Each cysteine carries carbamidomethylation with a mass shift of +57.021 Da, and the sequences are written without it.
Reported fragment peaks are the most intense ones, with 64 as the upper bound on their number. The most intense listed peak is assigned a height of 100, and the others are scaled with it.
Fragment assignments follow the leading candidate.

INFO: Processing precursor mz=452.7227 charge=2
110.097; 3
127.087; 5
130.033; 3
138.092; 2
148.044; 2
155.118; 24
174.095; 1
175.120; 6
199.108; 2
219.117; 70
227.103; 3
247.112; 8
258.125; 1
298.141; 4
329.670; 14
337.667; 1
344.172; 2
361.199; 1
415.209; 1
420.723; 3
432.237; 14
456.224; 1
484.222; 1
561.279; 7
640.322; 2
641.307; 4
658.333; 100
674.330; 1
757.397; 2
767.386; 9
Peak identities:
mz,ion
175.120,y1 +R
361.199,y2 +W
432.237,y3 +A
561.279,y4 +E
658.333,y5 +P
329.670,y5^2
757.397,y6 +V
247.112,b2 +M(+15.99)V
344.172,y2-NH3
415.209,y3-NH3
640.322,y5-H2O
641.307,y5-NH3
219.117,a2
420.723,parent-CH4SO^2
199.108,int PE-CO
227.103,int PE
258.125,int AW
298.141,int PEA
484.222,int PEAW
ID: M(+15.99)VPEAWR
Assignment confidence: 0.99
Next best: n/a
Modified residues: oxidation on M1
Formula: C40H61N11O11S
Calculated monoisotopic mass: 903.4273 Da
Precursor error: +3.9 ppm
Intensity explained: 82%
Neutral mass: 903.431 Da
Residues whose order the peaks leave open: none

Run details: The sample was sourced from Homo sapiens. Fragmentation was carried out by HCD.